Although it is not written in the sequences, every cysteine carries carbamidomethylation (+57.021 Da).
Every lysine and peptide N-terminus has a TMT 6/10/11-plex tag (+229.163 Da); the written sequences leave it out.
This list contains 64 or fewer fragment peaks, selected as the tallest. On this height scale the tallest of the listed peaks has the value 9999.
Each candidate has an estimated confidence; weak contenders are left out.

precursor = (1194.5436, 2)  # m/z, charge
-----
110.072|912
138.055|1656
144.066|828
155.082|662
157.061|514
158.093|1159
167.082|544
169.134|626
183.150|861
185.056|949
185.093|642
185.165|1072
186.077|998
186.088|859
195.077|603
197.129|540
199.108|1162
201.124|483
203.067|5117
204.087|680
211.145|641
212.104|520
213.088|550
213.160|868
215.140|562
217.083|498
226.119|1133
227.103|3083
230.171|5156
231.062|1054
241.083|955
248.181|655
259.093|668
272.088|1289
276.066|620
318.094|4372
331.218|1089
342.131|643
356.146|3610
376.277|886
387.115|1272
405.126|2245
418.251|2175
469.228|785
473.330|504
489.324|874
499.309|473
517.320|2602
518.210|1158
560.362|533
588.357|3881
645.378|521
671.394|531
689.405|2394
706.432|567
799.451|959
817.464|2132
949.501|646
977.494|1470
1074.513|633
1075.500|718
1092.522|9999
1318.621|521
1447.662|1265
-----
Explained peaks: internal DP-CO 185.09; internal IV-CO 185.17; internal PE-CO 199.11; internal LS 201.12; y2-H3PO4 203.07; internal DP 213.09; internal IV 213.16; internal PE 227.10; cleaved tag 230.17; internal EE-H2O 241.08; internal EE 259.09; internal CD 276.07; y3-H3PO4 318.09; b1 331.22; internal DPE 342.13; internal PEE 356.15; y4-H3PO4 405.13; b2 418.25; internal PEEI 469.23; a3 489.32; b3-H2O 499.31; b3 517.32; y5-H3PO4 518.21; a4 560.36; b4 588.36; b5-H2O 671.39; b5 689.41; b6-H2O 799.45; b6 817.46; a7 949.50; b7 977.49; b8-H2O 1074.51; b8-NH3 1075.50; b8 1092.52; b10 1318.62; b11 1447.66
ID: TSVATQCDPEEIIVLSDS[Phospho]D
Posterior probability: 0.98
Close rivals: none in contention
Modified residues: phosphorylation on S18
Formula: C93[13C]4H160N22[15N]O42PS
Theoretical neutral mass: 2387.0654 Da
Precursor error: +3.0 ppm
Cleavages seen: 10 of 18
Observed mass: 2387.073 Da

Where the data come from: This one is from Mus musculus. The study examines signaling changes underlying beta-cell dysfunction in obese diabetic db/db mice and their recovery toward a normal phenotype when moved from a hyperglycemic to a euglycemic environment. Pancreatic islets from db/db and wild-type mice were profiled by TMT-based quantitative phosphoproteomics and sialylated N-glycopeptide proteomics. Experimental condition: strain: C57BL/6J; material: pancreatic islets.